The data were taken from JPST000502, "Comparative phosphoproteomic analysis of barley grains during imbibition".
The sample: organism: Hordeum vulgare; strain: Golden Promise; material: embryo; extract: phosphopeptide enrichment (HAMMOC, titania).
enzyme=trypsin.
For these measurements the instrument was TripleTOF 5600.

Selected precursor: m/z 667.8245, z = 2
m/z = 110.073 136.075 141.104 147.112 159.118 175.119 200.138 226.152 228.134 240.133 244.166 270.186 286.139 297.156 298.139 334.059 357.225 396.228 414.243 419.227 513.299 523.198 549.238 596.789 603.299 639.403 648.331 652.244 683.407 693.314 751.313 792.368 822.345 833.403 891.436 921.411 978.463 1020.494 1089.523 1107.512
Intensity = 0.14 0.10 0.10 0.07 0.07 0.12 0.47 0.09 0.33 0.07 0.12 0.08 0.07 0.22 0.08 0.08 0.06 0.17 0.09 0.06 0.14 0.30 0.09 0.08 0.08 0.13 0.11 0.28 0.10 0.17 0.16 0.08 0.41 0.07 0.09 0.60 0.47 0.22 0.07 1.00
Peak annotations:
| m/z | ion |
|---|---|
| 147.112 | y1 |
| 244.166 | y2 |
| 652.244 | y3 |
| 751.313 | y4 |
| 822.345 | y5 |
| 921.411 | y6 |
| 1020.494 | y7 |
| 1107.512 | y8 |
| 228.134 | b2 |
| 414.243 | b4 |
| 513.299 | b5 |
| 683.407 | b7 |
| 1089.523 | y8-18 |
| 297.156 | b3-18 |
| 298.139 | b3-17 |
| 396.228 | b4-18 |
| 200.138 | a2 |
Candidate: NISVVAVC[Glutathione]PK
Posterior probability: 90%
Runners-up: none found
Formula: C55H95N15O19S2 | Theoretical neutral mass: 1333.6370 Da | Intensity explained: 62% | Bond coverage: 8 of 9 | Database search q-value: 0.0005 | Order taken from the database: N1-I2